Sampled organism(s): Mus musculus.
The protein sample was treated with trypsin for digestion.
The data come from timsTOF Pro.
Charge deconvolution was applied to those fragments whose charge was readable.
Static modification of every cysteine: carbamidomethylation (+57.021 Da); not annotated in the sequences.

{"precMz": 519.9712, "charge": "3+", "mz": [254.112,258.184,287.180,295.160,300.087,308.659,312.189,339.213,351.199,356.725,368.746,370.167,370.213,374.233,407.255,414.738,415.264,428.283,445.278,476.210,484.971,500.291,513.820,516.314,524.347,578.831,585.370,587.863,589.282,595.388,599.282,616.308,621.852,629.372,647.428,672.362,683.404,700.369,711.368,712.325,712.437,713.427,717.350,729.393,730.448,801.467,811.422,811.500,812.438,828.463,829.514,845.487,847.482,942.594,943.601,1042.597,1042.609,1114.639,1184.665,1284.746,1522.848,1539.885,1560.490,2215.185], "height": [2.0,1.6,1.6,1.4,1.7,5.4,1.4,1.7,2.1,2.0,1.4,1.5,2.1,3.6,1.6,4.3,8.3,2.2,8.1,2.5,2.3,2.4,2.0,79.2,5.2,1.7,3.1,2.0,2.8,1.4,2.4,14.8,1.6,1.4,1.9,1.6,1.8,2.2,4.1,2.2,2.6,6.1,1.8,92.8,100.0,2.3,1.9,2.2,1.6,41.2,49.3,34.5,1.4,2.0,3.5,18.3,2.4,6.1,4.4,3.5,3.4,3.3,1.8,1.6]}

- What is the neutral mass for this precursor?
  M = (m/z − 1.00728) × 3 = 1556.892 Da.

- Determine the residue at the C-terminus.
  It is lysine (K).

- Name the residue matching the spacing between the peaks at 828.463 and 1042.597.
  Observed difference: 214.134. Matching residue: lysine (K) with hydroxyisobutyrylation. Residue mass: 214.132.

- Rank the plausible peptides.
  KQDFPLVK(+86.04)AAVQK (0.90)

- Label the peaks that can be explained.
  b5^2+ 308.659 | b7^2+ 414.738 | y7^2+ 415.264 | y4 445.278 | y5 516.314 | internal PLVK(+86.04) 524.347 | b5-17 599.282 | b5 616.308 | y6-17 713.427 | b6 729.393 | y6 730.448 | b7 828.463 | y7 829.514 | y8 942.594 | b8 1042.597 | b10 1184.665

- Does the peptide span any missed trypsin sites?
  Cleavage was missed after K1, for a total of 1.

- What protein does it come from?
  V-type proton ATPase subunit E 1 (Atp6v1e1, P50518), residues 138 to 150.

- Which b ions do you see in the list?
  b5, b6, b7, b8 and b10.

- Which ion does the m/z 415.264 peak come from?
  m/z 415.264 represents y7^2+, namely the last 7 residues (VKAAVQK), charge 2+.